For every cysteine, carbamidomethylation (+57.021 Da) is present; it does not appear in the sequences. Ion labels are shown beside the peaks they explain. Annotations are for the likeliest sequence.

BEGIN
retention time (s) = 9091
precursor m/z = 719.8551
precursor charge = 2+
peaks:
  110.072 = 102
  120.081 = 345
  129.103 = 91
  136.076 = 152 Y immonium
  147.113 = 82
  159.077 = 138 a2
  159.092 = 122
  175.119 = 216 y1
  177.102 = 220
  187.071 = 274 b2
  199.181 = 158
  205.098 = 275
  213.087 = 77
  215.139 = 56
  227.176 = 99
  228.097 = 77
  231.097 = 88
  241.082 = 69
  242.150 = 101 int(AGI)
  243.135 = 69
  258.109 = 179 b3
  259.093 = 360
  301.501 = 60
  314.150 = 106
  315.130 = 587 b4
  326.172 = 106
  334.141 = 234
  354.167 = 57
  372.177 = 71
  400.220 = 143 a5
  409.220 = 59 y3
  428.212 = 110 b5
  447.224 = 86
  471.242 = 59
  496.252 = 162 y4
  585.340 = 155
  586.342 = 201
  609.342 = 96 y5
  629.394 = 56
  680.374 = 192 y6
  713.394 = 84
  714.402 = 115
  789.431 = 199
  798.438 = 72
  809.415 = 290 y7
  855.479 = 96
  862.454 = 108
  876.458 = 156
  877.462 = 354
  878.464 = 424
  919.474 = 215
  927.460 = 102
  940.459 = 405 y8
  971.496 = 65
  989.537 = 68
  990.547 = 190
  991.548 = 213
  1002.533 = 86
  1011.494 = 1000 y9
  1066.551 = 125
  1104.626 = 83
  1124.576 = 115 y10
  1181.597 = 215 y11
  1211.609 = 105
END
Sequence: DAAGIAMEAISYAR (0.99)
Mods: none; Theoretical neutral mass: 1437.6922 Da; Explained intensity: 41%; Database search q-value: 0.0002; Measured neutral mass: 1437.696 Da

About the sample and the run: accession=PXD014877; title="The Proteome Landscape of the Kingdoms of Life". Recorded for this sample: organism: Gallus gallus; fraction: high-pH fraction 7. Protein digestion was performed with trypsin. Fragmentation by HCD; spectra measured on Q Exactive.